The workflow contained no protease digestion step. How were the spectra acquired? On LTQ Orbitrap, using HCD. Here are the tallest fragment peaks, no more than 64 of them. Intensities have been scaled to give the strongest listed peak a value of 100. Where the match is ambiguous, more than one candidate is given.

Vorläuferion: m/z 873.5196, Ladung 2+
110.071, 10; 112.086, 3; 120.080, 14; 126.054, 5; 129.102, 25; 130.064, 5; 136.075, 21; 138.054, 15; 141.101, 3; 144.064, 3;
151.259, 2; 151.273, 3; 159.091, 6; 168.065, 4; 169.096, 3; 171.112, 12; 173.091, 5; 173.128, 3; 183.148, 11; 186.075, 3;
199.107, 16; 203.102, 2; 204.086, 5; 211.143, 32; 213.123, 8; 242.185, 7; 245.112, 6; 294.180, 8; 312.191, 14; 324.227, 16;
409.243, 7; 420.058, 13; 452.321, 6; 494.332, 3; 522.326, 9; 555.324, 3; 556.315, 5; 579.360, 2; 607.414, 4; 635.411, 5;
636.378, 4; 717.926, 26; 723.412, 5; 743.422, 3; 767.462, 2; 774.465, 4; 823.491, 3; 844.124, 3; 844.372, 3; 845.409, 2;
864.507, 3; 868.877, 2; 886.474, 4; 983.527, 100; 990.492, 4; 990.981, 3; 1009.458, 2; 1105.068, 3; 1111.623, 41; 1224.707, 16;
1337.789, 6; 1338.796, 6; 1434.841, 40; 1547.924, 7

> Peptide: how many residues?
16 amino acid residues.

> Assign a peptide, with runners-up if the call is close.
1. TPLPLIKPYSGPRLPP 0.99

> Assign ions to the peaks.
{"Imm-R-NH3": 112.086, "Imm-Y": 136.075, "a2": 171.112, "int(PL-CO)": 183.148, "b2": 199.107, "int(PL)": 211.143, "y2": 213.123, "int(IK)": 242.185, "b3-H2O": 294.180, "b3": 312.191, "int(LPL)": 324.227, "b4": 409.243, "int(PLIK)": 452.321, "a5": 494.332, "b5": 522.326, "y10++": 556.315, "y5": 579.360, "a6": 607.414, "b6": 635.411, "y6": 636.378, "y13++": 717.926, "y7": 723.412, "b14++": 767.462, "y14++": 774.465, "parent-H2O++": 864.507, "y8": 886.474, "y9": 983.527, "y10": 1111.623, "y11": 1224.707, "y12": 1337.789, "y12 isotope": 1338.796, "y13": 1434.841, "y14": 1547.924}

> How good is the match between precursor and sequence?
theoretical_mz=873.5193; error=+0.4 ppm.